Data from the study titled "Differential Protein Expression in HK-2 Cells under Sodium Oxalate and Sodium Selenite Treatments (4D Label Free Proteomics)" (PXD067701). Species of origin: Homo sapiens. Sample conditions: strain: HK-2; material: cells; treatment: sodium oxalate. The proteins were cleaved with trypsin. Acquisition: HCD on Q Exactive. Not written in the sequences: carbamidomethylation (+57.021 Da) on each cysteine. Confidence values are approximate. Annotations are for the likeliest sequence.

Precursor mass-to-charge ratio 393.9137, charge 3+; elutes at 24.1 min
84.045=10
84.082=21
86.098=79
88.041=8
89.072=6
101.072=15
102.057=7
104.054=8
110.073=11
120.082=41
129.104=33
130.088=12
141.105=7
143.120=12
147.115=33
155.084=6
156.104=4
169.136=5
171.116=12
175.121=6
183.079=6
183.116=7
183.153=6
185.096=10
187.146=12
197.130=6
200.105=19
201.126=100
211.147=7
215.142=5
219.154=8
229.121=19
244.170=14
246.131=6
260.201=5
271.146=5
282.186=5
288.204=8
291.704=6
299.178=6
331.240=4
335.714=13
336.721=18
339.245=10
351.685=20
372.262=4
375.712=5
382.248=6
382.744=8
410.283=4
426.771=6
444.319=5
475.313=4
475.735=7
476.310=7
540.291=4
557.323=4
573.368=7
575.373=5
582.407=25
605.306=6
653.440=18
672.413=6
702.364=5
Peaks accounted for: y1 +K (147.115), y2 +P (244.170), y3 +K (372.262), y5 +PL (582.407), y5++ (291.704), y6 +A (653.440), y8++ +AQ (426.771), y9++ +V (476.310), b2 +DL (229.121), y1-H2O (129.104), y1-NH3 (130.088), y7-NH3++ (382.744), a1 (88.041), a2 (201.126), internal-VA-CO (143.120), internal-VA (171.116), internal-PL-CO (183.153), internal-AQ (200.105), internal-PL (211.147), internal-APL (282.186), internal-PLK (339.245), internal-APLK (410.283), imm. Q-NH3 (84.045), imm. K-NH3 (84.082), imm. L/I (86.098), imm. Q (101.072)
Leading candidate: DLVAQAPLKPK, very strong
Modified residues: none
Molecular formula: C54H94N14O15
Calculated monoisotopic mass: 1178.7023 Da
Mass error: +14.4 ppm
Matched intensity: 62%
Bonds covered: 7 of 10
Organism: Homo sapiens